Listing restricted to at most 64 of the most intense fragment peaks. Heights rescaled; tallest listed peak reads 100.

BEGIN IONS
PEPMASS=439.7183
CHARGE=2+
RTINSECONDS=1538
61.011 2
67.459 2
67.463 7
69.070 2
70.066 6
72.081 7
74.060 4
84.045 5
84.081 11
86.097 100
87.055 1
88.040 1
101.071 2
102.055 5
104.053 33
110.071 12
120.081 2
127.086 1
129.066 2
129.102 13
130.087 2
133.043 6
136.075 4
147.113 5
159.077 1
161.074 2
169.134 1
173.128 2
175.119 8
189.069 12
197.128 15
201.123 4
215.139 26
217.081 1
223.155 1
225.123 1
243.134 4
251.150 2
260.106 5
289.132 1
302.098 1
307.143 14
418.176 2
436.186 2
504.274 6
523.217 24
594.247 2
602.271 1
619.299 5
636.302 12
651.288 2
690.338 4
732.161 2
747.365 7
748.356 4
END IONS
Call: EIISEC(cam)K [0.99]
PTMs: carbamidomethylation on C6
Elemental formula: C36H63N9O14S
Theoretical neutral mass: 877.4215 Da
Error: +0.6 ppm
Source protein: Ubiquitin-associated and SH3 domain-containing protein B (UBASH3B, Q8TF42)
Protein positions: 559-565
Neutral mass: 877.422 Da
Fragment ions: 84.045: immonium E-H2O, 84.081: immonium K-NH3, 86.097: immonium L/I, 102.055: a1, 129.102: y1-H2O, 130.087: y1-NH3, 133.043: immonium C(cam), 147.113: y1, 173.128: internal IS-CO, 201.123: internal IS, 215.139: a2, 217.081: internal SE, 225.123: b2-H2O, 243.134: b2, 289.132: y2-H2O, 307.143: y2, 418.176: y3-H2O, 436.186: y3, 523.217: y4, 636.302: y5

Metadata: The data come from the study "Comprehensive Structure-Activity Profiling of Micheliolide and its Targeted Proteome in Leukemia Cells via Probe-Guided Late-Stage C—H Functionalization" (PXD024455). Organism(s): Homo sapiens. Recorded for this sample: strain: M9-ENL1; material: cell lysate; extract: neutravidin pull-down with biotinylated micheliolide probe. Digestion: trypsin. Which instrument and fragmentation? Q Exactive Plus and HCD.